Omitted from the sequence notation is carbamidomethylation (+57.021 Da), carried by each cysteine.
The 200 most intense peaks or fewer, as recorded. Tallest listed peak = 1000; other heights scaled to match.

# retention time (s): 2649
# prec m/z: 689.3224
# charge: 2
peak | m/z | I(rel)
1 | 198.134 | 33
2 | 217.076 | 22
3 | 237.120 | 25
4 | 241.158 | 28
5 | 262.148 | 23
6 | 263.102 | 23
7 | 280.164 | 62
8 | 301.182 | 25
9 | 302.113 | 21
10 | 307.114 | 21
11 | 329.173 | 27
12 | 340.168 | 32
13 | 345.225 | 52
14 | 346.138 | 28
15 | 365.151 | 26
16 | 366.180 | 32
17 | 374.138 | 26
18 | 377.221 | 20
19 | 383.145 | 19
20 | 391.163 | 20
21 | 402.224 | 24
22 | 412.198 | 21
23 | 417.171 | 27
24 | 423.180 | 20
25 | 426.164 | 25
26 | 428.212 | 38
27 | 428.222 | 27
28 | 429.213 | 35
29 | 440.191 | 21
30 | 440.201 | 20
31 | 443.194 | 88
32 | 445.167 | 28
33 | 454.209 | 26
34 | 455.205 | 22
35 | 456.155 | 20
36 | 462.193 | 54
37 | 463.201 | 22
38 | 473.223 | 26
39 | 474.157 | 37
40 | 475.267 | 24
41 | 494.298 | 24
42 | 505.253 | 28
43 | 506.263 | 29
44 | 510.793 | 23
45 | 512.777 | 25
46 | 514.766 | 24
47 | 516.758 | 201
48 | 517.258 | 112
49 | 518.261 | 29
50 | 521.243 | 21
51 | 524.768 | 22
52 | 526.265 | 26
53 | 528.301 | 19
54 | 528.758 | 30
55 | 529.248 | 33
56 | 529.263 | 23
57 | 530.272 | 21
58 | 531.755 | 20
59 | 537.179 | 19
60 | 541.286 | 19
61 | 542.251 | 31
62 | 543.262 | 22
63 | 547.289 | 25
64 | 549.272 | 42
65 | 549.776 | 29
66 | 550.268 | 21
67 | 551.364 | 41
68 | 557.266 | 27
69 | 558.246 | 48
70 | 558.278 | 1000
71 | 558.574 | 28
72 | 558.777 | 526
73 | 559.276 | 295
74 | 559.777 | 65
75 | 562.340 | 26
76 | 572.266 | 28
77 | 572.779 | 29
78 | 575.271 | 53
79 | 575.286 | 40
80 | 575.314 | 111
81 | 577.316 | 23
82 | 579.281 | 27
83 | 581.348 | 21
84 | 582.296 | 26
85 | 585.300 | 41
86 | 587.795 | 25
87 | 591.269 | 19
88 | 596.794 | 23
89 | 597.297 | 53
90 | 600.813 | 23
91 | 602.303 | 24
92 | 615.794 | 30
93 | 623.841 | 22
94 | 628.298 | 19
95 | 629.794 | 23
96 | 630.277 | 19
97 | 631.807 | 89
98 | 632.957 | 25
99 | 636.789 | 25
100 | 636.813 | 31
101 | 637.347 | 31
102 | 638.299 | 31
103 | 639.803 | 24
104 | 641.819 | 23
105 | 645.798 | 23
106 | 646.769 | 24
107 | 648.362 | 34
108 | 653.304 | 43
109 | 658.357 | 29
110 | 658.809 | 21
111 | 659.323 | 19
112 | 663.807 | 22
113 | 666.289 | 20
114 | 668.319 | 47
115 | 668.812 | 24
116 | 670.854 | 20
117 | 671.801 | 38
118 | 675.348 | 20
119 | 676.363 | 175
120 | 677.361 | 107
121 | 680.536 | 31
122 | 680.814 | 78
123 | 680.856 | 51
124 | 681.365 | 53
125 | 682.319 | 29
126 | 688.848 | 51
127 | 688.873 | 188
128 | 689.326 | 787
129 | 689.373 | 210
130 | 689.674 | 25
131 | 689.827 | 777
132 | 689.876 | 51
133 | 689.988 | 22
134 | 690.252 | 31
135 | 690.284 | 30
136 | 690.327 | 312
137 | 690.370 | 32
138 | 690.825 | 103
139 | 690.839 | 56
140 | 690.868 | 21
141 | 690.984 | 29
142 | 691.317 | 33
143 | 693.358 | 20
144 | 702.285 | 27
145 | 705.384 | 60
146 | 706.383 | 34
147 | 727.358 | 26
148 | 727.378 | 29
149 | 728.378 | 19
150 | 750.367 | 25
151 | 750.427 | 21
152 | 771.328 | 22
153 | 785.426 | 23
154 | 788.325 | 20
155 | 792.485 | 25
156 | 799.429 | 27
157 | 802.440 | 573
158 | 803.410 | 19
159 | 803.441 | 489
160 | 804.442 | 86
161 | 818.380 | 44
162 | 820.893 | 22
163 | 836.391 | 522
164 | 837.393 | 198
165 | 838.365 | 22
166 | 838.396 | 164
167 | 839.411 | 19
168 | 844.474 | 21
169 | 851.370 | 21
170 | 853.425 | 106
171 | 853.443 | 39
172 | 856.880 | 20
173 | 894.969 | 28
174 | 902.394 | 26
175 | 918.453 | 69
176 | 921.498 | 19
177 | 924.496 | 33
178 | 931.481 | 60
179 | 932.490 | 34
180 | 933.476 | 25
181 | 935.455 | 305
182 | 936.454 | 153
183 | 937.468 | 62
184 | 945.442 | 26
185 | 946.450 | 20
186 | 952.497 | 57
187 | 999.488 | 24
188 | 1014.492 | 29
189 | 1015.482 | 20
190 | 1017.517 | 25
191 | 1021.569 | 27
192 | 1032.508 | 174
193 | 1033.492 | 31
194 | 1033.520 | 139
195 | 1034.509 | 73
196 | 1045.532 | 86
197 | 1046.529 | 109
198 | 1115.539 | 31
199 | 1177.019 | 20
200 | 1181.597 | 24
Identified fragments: y3 345.225, y5 575.314, y6 676.363, y7 836.391, y8 935.455, y9 1032.508, y9^2 516.758, y10 1115.539, y10^2 558.278, y11^2 631.807, b2 263.102, b3 346.138, b4 443.194, b5 542.251, b6 702.285, y6-H2O 658.357, y6-NH3 659.323, y7-H2O 818.380, y8-NH3 918.453, y9-H2O 1014.492, y9-NH3 1015.482, y10-H2O^2 549.272, precursor-NH3^2 680.814, precursor^2 689.326, int T[-18.0106]PV 280.164, int T[-18.0106]PVC 440.191, y9^2+i 517.258, y10-H2O^2+i 549.776, y10^2+i 558.777, y10^2+2i 559.276, y10^2+3i 559.777, y6+i 677.361, precursor^2+i 689.827, y7+i 837.393, y7+2i 838.396, y8+i 936.454, y9+i 1033.520
What it could be:
  DFT[-18.0106]PVCTTELGR (prob. 0.90)
Calculated mass: 1376.6395 Da; Precursor mass error: -6.7 ppm; From protein: Peroxiredoxin-6 (PRDX6, P30041)

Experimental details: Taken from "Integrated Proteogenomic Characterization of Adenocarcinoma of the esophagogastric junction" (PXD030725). Source organism: Homo sapiens. Sample details: material: esophagogastric junction tissue. Digestion was done with trypsin. What were the spectra measured on? autoflex.